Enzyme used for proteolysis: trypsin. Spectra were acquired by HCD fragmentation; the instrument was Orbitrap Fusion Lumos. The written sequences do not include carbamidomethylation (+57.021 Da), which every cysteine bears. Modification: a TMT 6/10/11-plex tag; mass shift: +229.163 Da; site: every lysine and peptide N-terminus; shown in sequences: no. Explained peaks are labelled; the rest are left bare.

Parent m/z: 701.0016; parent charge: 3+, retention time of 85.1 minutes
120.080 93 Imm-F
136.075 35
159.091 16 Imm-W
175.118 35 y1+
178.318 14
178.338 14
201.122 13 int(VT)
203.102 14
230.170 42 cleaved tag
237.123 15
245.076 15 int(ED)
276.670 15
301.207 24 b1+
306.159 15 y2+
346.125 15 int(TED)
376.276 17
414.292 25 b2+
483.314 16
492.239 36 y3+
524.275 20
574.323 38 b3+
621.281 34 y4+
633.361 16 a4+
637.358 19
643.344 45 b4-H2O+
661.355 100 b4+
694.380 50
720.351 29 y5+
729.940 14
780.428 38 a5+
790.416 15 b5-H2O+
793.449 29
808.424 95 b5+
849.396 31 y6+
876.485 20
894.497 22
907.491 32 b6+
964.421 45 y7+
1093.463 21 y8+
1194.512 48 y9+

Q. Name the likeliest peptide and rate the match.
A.
1. ALCSFVTEDEVEWMR - very strong

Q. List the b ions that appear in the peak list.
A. b1, b2, b3, b4, b5 and b6.

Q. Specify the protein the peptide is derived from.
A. Small ribosomal subunit protein uS9m (MRPS9, P82933), residues 351 to 365.